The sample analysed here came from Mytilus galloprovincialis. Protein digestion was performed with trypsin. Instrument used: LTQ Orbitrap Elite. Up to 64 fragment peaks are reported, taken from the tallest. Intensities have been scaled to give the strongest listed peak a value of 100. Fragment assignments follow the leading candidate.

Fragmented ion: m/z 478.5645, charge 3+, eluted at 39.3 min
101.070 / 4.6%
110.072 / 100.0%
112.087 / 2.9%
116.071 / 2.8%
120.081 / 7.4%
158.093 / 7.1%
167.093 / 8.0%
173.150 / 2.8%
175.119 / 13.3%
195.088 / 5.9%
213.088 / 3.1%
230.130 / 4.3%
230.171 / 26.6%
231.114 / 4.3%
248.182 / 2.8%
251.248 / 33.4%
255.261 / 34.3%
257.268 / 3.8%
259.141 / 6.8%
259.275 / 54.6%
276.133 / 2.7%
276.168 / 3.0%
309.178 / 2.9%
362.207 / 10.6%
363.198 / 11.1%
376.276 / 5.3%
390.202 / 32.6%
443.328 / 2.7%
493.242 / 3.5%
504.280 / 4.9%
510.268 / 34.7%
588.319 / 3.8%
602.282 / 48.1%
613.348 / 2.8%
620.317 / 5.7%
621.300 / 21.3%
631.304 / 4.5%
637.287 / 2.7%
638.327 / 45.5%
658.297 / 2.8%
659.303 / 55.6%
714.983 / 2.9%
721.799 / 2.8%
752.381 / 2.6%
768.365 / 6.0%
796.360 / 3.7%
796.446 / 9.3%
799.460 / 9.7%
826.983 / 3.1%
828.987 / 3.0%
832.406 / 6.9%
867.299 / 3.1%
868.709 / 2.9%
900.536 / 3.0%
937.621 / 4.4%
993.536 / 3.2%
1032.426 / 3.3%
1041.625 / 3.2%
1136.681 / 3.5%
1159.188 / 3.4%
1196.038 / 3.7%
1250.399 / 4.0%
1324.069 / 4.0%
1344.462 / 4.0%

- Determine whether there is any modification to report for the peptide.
  Yes, this peptide has a TMT 6/10/11-plex tag on the N-terminus and carbamidomethylation on C1.

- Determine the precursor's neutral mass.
  1432.672 Da, the result of (m/z minus 1.00728) times 3.

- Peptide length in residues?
  Its length is 10 residues.

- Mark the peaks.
  175.119 y1; 276.168 y2; 363.198 y3; 510.268 y4; 638.327 y5; 832.406 y7; 390.202 b1; 602.282 b3; 659.303 b4; 796.360 b5; 158.093 y1-17; 259.141 y2-17; 493.242 y4-17; 620.317 y5-18; 621.300 y5-17; 362.207 a1; 631.304 a4; 768.365 a5; 167.093 internal GH-28; 195.088 internal GH; 213.088 internal PD; 276.133 internal QF; 101.070 imm Q; 110.072 imm H; 112.087 imm R-17; 120.081 imm F; 230.171 whole tag

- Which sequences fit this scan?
    (+229.16)-C(+57.02)PDGHQFSTR [confident, 99%]

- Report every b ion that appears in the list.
  b1, b3, b4 and b5.